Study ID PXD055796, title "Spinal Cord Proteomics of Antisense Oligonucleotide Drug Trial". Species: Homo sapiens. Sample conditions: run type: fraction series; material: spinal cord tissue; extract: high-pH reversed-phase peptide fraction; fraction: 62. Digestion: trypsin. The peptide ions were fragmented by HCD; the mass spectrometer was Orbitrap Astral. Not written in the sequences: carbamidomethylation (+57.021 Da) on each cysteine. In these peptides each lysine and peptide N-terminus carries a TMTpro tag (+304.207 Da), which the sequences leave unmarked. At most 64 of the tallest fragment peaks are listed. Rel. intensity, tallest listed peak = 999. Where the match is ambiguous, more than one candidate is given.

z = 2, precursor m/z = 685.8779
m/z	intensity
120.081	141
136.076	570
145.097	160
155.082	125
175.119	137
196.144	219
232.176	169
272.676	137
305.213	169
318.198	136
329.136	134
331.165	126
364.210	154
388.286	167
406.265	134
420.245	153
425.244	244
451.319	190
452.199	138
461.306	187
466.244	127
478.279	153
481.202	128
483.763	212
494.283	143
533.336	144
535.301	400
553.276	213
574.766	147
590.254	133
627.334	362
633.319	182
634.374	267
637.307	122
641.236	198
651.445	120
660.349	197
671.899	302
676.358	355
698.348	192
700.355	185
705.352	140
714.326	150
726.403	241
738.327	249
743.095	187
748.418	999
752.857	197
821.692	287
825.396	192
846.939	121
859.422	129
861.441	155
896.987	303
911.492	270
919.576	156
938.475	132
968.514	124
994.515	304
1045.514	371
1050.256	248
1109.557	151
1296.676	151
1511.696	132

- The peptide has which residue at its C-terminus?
  It is valine (V).

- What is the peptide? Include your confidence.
    TEVNYTQLV (highly likely)

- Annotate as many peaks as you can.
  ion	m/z
b4	748.418
Y immonium	136.076
b2	535.301
b6-H2O	994.515
b5	911.492
b3	634.374
intact tag	305.213
b1	406.265